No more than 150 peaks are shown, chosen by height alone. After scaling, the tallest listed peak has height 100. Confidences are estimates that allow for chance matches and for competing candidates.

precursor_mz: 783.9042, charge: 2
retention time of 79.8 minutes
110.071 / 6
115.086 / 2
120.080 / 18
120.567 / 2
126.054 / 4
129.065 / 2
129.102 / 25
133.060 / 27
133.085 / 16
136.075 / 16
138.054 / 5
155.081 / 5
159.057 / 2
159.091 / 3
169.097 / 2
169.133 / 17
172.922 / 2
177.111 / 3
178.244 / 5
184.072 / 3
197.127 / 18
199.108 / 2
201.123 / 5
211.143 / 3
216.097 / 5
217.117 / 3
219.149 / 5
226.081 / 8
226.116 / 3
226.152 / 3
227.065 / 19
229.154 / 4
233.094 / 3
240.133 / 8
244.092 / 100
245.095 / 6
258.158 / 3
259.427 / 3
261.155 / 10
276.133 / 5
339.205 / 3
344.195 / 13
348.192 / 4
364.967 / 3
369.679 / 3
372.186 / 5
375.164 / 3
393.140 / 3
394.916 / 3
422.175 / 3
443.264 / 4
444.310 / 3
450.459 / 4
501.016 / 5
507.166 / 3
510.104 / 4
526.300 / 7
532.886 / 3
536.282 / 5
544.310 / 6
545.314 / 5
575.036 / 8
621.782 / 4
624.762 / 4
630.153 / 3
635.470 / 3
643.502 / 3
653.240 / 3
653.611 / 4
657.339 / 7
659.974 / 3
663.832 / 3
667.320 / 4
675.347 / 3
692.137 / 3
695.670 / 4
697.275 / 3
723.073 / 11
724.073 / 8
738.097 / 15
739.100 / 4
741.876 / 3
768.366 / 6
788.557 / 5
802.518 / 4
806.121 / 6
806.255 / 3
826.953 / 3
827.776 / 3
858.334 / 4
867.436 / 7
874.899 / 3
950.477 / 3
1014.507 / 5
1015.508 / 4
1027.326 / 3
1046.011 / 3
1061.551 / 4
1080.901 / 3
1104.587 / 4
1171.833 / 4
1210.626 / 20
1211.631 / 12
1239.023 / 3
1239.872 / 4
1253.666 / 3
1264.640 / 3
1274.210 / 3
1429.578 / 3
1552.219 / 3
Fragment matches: 133.06 is y1 +N; 261.16 is y2 +K; 536.28 is y4 +FQ; 667.32 is y5 +M; 768.37 is y6 +T; 867.44 is y7 +V; 1014.51 is y8 +F; 1210.63 is y10 +PV; 244.09 is b2 +DQ; 372.19 is y3-17; 226.08 is b2-18; 227.07 is b2-17; 216.10 is a2; 344.20 is int(PVF); 348.19 is int(FVT); 443.26 is int(PVFV); 544.31 is int(PVFVT); 675.35 is int(PVFVTM); 120.08 is imm F; 245.10 is b2 M+1; 1015.51 is y8 M+1; 1211.63 is y10 M+1
Likeliest peptide: DQIPVFVTMFQKN, probability 99%
Mass error: +1.7 ppm; Bond coverage: 9 of 12; Source protein: Transmembrane glycoprotein NMB (GPNMB, Q14956); Protein positions: 234-246; Order taken from the database: D1-Q2, P4-V5, F10-Q11

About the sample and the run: Taxon: Homo sapiens. Protease: none. Acquisition: HCD on LTQ Orbitrap.